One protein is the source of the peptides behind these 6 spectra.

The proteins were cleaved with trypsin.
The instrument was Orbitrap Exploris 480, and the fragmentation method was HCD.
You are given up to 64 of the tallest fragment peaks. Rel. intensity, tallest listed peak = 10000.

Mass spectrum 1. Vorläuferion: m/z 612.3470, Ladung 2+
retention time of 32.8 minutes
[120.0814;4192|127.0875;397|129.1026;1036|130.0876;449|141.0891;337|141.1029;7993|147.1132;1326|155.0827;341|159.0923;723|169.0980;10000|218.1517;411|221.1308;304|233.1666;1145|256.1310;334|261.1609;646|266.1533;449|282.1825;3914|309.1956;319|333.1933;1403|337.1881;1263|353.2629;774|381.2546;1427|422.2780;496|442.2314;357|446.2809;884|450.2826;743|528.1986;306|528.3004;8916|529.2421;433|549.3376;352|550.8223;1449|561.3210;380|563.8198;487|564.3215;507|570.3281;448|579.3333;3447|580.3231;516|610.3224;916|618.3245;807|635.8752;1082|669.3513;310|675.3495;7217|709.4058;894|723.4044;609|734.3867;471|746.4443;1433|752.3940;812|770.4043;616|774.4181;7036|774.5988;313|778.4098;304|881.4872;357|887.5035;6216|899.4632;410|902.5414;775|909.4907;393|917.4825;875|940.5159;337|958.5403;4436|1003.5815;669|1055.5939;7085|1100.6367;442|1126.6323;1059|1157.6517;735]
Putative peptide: PAPALVGGDLWK (high)
Fragment matches: b2 (169.0980), y10++ (528.3004), a2 (141.1029), y6 (675.3495), y10 (1055.5939), y7 (774.4181), y8 (887.5035), y9 (958.5403), PAL internal (282.1825), PALV internal (381.2546), y2 (333.1933), y1 (147.1132), b4 (337.1881), y11 (1126.6323), y1-H2O (129.1026), y3 (446.2809), y5 (618.3245), imm. W (159.0923), y11++ isotope (564.3215), y11++ (563.8198), y1-NH3 (130.0876), b3 (266.1533), b6 (549.3376), a4 (309.1956), b9 (778.4098)

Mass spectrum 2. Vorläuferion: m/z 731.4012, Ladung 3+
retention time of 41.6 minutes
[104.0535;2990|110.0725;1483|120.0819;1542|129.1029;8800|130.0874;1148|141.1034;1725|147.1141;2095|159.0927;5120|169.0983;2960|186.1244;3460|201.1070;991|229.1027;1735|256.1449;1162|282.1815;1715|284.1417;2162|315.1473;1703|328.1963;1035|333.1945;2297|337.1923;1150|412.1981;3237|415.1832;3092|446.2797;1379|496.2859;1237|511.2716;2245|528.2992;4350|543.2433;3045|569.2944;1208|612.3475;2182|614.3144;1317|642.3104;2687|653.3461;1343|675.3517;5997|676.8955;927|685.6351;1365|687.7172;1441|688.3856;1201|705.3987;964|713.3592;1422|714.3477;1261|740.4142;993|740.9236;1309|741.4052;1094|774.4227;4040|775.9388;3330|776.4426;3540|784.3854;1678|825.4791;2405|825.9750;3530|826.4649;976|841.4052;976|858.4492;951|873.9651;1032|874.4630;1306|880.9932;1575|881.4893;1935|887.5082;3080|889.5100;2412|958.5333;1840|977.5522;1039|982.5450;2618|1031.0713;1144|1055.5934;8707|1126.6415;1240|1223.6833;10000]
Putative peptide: MPWQVAAGKPAPALVGGDLWK (high)
Fragment matches: y12 (1223.6833), y1-H2O (129.1029), y10 (1055.5934), y6 (675.3517), imm. W (159.0927), y10++ (528.2992), y7 (774.4227), y16++ isotope (776.4426), y17++ isotope (825.9750), GK internal (186.1244), y16++ (775.9388), PWQ internal (412.1981), b3 (415.1832), y8 (887.5082), b4 (543.2433), imm. M (104.0535), PA internal (169.0983), b5 (642.3104), y19++ (982.5450), y18++ (889.5100), y17++ (825.4791), y2 (333.1945), PWQV internal (511.2716), y12++ (612.3475), PW internal (284.1417), y1 (147.1141), y18-NH3++ isotope (881.4893), y9 (958.5333), b2 (229.1027), PA-CO internal (141.1034), PAL internal (282.1815), WQ internal (315.1473), b7 (784.3854), y18-NH3++ (880.9932), y20+++ (687.7172), b6 (713.3592), y3 (446.2797), b13++ (653.3461), a5 (614.3144), b18++ isotope (874.4630), y11 (1126.6415), b11++ (569.2944), PW-CO internal (256.1449), PAPA internal (337.1923), y1-NH3 (130.0874), y20++ (1031.0713), b18++ (873.9651), y15++ (740.4142), a2 (201.1070), b8 (841.4052)

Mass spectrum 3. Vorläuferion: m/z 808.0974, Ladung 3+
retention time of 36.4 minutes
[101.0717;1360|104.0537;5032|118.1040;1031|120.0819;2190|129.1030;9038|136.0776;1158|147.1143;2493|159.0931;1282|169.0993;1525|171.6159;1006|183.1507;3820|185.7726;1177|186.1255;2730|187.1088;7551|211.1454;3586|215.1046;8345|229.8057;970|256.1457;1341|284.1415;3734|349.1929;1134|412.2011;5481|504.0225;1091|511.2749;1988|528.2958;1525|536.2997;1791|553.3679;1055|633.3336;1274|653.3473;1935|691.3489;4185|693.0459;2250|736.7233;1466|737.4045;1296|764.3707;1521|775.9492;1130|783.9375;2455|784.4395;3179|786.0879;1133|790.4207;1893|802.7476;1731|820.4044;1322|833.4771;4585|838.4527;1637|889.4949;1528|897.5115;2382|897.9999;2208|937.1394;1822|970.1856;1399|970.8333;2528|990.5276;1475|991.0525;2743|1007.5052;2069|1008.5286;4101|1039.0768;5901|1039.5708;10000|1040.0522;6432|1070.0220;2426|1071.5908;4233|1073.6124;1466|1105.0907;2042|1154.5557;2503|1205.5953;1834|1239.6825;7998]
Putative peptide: DVMPWQVAAGKPAPALVGGDLW[+15.9949]K (fairly high)
Fragment matches: y20++ isotope (1039.5708), y1-H2O (129.1030), b2 (215.1046), y12 (1239.6825), a2 (187.1088), y20++ (1039.0768), PWQ internal (412.2011), imm. M (104.0537), y17++ (833.4771), y10 (1071.5908), y6 (691.3489), y16++ isotope (784.4395), y1 (147.1143), y16++ (783.9375), y18++ (897.5115), PWQV internal (511.2749), PWQVAA internal (653.3473), y7 (790.4207), y10++ (536.2997), imm. Q (101.0717), imm. W (159.0931), y2 (349.1929)

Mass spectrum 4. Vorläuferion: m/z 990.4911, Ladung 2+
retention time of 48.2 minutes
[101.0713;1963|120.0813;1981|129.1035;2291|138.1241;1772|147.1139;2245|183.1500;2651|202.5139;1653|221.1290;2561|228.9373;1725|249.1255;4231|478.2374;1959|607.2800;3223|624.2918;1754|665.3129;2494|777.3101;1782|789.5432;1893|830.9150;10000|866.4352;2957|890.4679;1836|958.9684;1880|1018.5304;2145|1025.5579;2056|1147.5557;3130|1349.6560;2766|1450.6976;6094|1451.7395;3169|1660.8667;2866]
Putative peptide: TFAPITW[+15.9949]EQALVEMAEK (fairly high)
Fragment matches: y14++ (830.9150), y12 (1450.6976), b2 (249.1255), y5 (607.2800), y10 (1147.5557), y15++ (866.4352), y11 (1349.6560), a2 (221.1290), y1-H2O (129.1035), y1 (147.1139), y9 (1018.5304), imm. F (120.0813), imm. Q (101.0713), y4 (478.2374), y8 (890.4679)

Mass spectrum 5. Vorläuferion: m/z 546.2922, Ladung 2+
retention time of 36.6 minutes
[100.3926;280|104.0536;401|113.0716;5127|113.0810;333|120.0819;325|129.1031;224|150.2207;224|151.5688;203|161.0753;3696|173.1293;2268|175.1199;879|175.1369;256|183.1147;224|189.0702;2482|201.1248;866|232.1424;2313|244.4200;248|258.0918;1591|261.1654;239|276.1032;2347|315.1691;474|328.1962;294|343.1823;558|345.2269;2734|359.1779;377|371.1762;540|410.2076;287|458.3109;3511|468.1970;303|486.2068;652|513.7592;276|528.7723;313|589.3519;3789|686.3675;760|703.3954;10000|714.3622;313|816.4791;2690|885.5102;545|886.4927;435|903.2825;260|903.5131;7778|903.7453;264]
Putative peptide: GMSLNMLLGR (high)
Fragment matches: y6 (703.3954), y8 (903.5131), y5 (589.3519), a2 (161.0753), y4 (458.3109), y3 (345.2269), y7 (816.4791), b2 (189.0702), b3 (276.1032), y2 (232.1424), SL-CO internal (173.1293), b3-H2O (258.0918), y1 (175.1199), SL internal (201.1248), y6-NH3 (686.3675), b5-NH3 (486.2068), y8-H2O (885.5102), b4-H2O (371.1762), SLN internal (315.1691), y8-NH3 (886.4927), imm. M (104.0536), LNM internal (359.1779), y3-NH3 (328.1962), SL-H2O internal (183.1147)

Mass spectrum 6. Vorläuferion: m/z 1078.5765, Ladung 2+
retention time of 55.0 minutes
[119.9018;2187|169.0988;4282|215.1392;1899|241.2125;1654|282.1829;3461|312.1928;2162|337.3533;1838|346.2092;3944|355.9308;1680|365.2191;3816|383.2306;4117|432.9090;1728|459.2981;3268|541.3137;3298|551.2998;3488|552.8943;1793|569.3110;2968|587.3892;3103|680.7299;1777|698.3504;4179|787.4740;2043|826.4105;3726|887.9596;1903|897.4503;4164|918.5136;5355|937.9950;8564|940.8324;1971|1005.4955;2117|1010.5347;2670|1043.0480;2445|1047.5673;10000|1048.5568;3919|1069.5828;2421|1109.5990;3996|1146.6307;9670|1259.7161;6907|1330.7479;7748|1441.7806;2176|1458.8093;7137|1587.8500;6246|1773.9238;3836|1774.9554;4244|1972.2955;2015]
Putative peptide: APITWEQALVEMAEKLGAAK (high)
Fragment matches: y10 (1047.5673), y11 (1146.6307), y17++ (937.9950), y13 (1330.7479), y14 (1458.8093), y12 (1259.7161), y15 (1587.8500), y9 (918.5136), b2 (169.0988), b6 (698.3504), b8 (897.4503), b4 (383.2306), b10 (1109.5990), y4 (346.2092), y16 (1773.9238), b4-H2O (365.2191), b7 (826.4105), b5-H2O (551.2998), b3 (282.1829), a5 (541.3137), y5 (459.2981), y6 (587.3892), b5 (569.3110), b9 (1010.5347), y19++ (1043.0480), precursor-H2O++ (1069.5828), y14-NH3 (1441.7806), PIT internal (312.1928), y8 (787.4740), IT internal (215.1392)

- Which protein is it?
  Molybdopterin oxidoreductase (C3Y92_08225, A0A4P6HJE4, Solidesulfovibrio carbinolicus).

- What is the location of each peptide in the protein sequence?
  TFAPITWEQALVEMAEK (118-134), APITWEQALVEMAEKLGAAK (120-139), GMSLNMLLGR (345-354), DVMPWQVAAGKPAPALVGGDLWK (529-551), MPWQVAAGKPAPALVGGDLWK (531-551), PAPALVGGDLWK (540-551).

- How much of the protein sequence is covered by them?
  Of the 716 residues in the protein, the peptides cover 55, or 8%.